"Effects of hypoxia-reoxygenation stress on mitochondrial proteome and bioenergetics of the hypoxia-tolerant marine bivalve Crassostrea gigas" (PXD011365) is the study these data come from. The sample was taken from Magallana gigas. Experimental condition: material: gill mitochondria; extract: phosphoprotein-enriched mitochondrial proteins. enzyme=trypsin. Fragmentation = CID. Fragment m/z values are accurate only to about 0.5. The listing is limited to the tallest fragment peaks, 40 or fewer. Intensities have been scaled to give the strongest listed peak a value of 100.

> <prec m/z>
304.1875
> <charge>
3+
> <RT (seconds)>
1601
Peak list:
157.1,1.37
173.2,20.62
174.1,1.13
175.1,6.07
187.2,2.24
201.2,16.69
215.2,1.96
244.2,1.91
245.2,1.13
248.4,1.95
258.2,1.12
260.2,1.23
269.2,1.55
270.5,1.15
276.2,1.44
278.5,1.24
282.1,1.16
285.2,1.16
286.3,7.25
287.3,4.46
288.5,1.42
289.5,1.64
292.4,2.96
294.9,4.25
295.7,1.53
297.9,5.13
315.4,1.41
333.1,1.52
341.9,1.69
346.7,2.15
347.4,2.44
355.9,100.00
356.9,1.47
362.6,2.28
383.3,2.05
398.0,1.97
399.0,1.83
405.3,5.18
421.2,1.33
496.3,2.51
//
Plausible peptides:
* TVITIAHR: low, 50%
* TVLTIAHR: low, 50%
Mass alone cannot separate the I and L versions.
Fragment matches (top candidate): {"y1+": 175.1, "y3+": 383.3, "y4+": 496.3, "y6++": 355.9, "y7++": 405.3, "b2+": 201.2, "a2+": 173.2, "a3+": 286.3}